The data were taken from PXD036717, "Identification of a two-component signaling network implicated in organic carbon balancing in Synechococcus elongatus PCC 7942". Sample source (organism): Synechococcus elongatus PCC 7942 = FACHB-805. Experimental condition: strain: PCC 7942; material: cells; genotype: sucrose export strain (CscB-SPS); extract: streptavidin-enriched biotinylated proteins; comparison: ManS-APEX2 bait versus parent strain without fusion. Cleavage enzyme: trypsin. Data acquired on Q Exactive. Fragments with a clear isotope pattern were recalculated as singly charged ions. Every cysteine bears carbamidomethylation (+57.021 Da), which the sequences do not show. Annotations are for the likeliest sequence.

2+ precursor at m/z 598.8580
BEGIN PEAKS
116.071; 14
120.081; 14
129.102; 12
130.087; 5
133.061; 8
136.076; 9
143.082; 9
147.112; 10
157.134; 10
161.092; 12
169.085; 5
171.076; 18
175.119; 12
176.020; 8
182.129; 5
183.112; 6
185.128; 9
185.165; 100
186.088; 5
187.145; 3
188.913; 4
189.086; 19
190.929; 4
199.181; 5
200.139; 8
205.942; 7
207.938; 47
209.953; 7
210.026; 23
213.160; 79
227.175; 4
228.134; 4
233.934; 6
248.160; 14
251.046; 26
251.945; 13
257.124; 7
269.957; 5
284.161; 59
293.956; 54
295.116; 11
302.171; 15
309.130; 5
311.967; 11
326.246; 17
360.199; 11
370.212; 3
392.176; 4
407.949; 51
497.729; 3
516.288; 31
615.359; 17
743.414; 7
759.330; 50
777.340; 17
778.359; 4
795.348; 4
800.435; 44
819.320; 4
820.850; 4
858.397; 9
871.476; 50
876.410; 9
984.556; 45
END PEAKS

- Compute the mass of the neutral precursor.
  1195.701 Da, which is the difference m/z − 1.00728 multiplied by 2.

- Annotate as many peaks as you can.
  m/z 185.165: a2
m/z 213.160: b2
m/z 871.476: y9
m/z 984.556: y10
m/z 800.435: y8
m/z 516.288: y5
m/z 326.246: b3
m/z 615.359: y6
m/z 175.119: y1
m/z 360.199: y3
m/z 743.414: y7
m/z 257.124: internal AGQ
m/z 228.134: internal GVA

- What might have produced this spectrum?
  {"VILAGQVGVANR": "near certain, 99%"}

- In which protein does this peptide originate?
  UDP-3-O-acylglucosamine N-acyltransferase (lpxD, Q31N90), residues 274 to 285.